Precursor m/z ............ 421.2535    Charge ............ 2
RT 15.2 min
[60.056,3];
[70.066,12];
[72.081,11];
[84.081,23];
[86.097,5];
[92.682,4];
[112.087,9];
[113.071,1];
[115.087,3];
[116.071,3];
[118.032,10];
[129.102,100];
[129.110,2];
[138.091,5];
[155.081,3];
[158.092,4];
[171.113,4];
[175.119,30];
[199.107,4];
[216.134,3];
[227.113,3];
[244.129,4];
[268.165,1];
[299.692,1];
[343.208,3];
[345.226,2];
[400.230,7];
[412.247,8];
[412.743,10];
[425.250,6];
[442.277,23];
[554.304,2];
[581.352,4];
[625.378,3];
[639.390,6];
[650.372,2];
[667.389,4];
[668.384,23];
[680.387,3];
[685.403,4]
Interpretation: [+57.0215]-VSRPGLR, probability 0.85
Molecular formula: C35H64N14O10
Monoisotopic mass: 840.4930 Da
Mass error: -0.6 ppm
Matched intensity: 81%
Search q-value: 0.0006
Matched peaks:
70.066 P immonium
72.081 V immonium
86.097 L/I immonium
112.087 R-NH3 immonium
129.102 a1
155.081 internal-PG
158.092 y1-NH3
171.113 internal-GL
175.119 y1
216.134 a2
244.129 b2
268.165 internal-PGL
299.692 y5(2+)
343.208 y6(2+)
345.226 y3
400.230 b3
412.247 prec-H2O(2+)
412.743 prec-NH3(2+)
425.250 y4-NH3
442.277 y4
554.304 b5
581.352 y5-NH3
639.390 a6
667.389 b6
668.384 y6-NH3
685.403 y6

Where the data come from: Recorded for this sample: method: data-dependent acquisition. Peptides were generated by digestion with trypsin. Fragmentation type: HCD.